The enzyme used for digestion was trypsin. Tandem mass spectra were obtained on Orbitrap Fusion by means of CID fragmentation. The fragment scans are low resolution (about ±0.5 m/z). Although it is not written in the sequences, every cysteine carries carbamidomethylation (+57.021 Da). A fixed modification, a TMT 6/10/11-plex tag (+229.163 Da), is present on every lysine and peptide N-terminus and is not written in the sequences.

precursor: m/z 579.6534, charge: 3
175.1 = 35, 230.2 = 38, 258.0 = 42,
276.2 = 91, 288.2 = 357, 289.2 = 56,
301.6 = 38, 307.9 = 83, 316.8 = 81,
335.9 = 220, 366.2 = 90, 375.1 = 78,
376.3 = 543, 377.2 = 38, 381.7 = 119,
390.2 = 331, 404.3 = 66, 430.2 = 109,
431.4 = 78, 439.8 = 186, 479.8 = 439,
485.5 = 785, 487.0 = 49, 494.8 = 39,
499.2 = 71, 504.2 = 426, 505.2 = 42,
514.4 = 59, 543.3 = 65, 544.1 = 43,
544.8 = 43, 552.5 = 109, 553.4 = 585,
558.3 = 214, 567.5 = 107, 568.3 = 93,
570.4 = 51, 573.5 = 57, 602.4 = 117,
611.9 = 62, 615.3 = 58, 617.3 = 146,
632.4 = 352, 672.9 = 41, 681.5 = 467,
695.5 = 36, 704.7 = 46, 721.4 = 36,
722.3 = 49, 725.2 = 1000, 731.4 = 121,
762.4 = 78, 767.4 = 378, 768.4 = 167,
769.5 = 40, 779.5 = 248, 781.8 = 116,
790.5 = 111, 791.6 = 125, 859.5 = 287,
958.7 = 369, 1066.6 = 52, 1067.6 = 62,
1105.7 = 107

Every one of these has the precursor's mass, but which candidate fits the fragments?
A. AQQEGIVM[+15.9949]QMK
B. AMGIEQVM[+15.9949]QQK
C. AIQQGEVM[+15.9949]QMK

Option: B; peptide: AMGIEQVM[+15.9949]QQK. Tally of matched b and y ions: 2 for A, 14 for B and 3 for C.

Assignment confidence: 0.99
Peak labels:
  316.8 y(3)²⁺
  366.2 b(5)²⁺
  376.3 y(1)
  377.2 y(1) M+1
  390.2 y(4)²⁺
  404.3 a(2)
  430.2 b(6)²⁺
  439.8 y(5)²⁺
  479.8 b(7)²⁺
  504.2 y(6)²⁺ or y(2)
  553.4 b(8)²⁺
  602.4 b(4)
  615.3 y(3)-NH3
  617.3 b(9)²⁺
  632.4 y(3)
  681.5 b(10)²⁺
  731.4 b(5)
  762.4 y(4)-NH3
  779.5 y(4)
  859.5 b(6)
  1105.7 b(8)